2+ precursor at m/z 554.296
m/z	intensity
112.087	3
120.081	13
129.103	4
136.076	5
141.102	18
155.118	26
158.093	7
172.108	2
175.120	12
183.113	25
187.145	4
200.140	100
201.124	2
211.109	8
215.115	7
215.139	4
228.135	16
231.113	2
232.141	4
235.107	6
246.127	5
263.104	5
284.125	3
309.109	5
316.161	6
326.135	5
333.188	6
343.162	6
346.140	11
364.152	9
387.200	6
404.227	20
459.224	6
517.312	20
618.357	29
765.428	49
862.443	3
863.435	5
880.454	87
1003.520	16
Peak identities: 175.120: y1 +R, 232.141: y2 +G, 333.188: y3 +T, 404.227: y4 +A, 517.312: y5 +I, 618.357: y6 +T, 765.428: y7 +F, 880.454: y8 +D, 228.135: b2 +NI, 343.162: b3 +D, 158.093: y1-NH3, 215.115: y2-NH3, 316.161: y3-NH3, 387.200: y4-NH3, 862.443: y8-H2O, 863.435: y8-NH3, 211.109: b2-NH3, 326.135: b3-NH3, 200.140: a2, 187.145: int(TI-CO), 215.139: int(TI), 235.107: int(DF-CO), 263.104: int(DF), 346.140: int(DFT-H2O), 364.152: int(DFT), 112.087: immonium R-NH3, 120.081: immonium F
Peptide candidates:
  NIDFTIATGR (very high, 99%)
Elemental formula: C48H78N14O16; Neutral mass: 1106.577 Da

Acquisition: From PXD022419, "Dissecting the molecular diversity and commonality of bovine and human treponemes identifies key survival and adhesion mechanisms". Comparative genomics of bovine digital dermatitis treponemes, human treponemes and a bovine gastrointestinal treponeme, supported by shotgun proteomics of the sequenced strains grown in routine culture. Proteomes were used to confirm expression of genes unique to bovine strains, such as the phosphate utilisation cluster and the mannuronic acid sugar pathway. Sample details: material: cell pellet. Proteolysis: trypsin. Instrument of acquisition: Q Exactive.